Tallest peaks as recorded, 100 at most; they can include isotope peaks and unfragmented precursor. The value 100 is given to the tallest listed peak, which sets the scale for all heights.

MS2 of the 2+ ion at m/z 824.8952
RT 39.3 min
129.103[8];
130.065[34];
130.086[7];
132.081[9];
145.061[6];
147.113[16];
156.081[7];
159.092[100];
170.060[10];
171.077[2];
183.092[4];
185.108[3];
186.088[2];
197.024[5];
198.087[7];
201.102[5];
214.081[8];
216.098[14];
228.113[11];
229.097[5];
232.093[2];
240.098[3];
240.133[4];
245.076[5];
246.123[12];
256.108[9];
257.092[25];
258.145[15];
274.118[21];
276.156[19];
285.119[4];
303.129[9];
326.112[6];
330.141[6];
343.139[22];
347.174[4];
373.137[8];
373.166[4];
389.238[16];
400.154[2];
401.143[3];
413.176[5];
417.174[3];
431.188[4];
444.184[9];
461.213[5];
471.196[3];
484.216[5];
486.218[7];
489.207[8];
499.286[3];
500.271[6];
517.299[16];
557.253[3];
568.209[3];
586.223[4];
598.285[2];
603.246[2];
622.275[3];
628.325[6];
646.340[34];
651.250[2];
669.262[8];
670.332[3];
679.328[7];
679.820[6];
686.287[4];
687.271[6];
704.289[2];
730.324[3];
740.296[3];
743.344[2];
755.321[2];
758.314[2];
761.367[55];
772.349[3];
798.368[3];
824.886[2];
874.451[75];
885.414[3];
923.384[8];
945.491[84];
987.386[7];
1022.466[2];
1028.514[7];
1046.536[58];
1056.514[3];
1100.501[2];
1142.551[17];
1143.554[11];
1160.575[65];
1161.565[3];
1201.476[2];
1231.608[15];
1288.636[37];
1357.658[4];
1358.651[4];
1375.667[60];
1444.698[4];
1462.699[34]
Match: WSSGANTALDEQIEK [confident, 99%]
Molecular formula: C70H109N19O27
Monoisotopic mass: 1647.7740 Da
Matched intensity: 77%
Bond coverage: 14 of 14
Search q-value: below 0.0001
Protein's organism: Sordaria macrospora
Observed mass: 1647.776 Da
Annotation:
- y1, 147.113
- y2, 276.156
- y3, 389.238
- y4, 517.299
- y5, 646.340
- y6, 761.367
- y7, 874.451
- y8, 945.491
- y9, 1046.536
- y10, 1160.575
- y11, 1231.608
- y12, 1288.636
- y13, 1375.667
- y14, 1462.699
- b2, 274.118
- b5, 489.207
- b6, 603.246
- y1-H2O, 129.103
- y1-NH3, 130.086
- y2-H2O, 258.145
- y4-H2O, 499.286
- y4-NH3, 500.271
- y5-H2O, 628.325
- y9-H2O, 1028.514
- y13-H2O, 1357.658
- y13-NH3, 1358.651
- y13-H2O²⁺, 679.328
- y13-NH3²⁺, 679.820
- y14-H2O, 1444.698
- b2-H2O, 256.108
- b3-H2O, 343.139
- b5-H2O, 471.196
- b6-NH3, 586.223
- b7-H2O, 686.287
- b7-NH3, 687.271
- b8-NH3, 758.314
- a2, 246.123
- a5, 461.213
- internal SG, 145.061
- internal AN, 186.088
- internal NT-H2O, 198.087
- internal SSG-H2O, 214.081
- internal NT, 216.098
- internal SSG, 232.093
- internal DE, 245.076
- internal SSGA, 303.129
- internal SGAN, 330.141
- internal DEQ, 373.137
- internal LDEQ, 486.218
- Imm-W, 159.092

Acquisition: This one is from Sordaria macrospora. Sample details: strain: R19027 (wild type); genotype: wild type; genome: PRJNA391581; material: mycelium; time: 7 days; medium: BMM liquid medium; method: trypsin digestion, pH 8. Enzyme: trypsin.